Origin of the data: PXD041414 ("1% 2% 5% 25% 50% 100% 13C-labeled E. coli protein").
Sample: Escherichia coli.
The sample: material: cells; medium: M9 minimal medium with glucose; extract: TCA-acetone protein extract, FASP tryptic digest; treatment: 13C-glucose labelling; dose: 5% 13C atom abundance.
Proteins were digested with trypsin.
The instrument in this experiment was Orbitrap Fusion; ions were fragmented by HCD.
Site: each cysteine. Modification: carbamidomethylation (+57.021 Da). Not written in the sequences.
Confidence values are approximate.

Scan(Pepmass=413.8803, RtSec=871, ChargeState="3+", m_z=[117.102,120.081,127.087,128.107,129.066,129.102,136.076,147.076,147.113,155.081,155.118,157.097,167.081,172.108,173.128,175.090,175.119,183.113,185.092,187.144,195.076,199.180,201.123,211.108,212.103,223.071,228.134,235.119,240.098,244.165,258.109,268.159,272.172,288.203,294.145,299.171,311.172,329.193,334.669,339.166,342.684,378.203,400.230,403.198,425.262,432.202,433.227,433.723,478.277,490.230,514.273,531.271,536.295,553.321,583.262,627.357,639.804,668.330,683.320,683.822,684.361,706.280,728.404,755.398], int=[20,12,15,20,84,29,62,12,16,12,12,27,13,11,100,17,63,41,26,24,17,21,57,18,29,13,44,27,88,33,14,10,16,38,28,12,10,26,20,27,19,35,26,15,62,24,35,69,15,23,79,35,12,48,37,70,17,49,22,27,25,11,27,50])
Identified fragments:
175.119  y1 +R
288.203  y2 +L
425.262  y3 +H
553.321  y4 +Q
684.361  y5 +M
342.684  y5(2+)
755.398  y6 +A
378.203  y6(2+)
258.109  b2 +EQ
536.295  y4-NH3
433.723  y7-NH3(2+)
240.098  b2-H2O
339.166  b3-H2O
299.171  internal-VQA
Possible identities:
* EQVQAMQHLR (very high, 99%)
Elemental formula: C51H86N18O16S
Calculated mass: 1238.6190 Da
Share of listed intensity explained: 28%
Cleavages seen: 7 of 9
Organism: Escherichia coli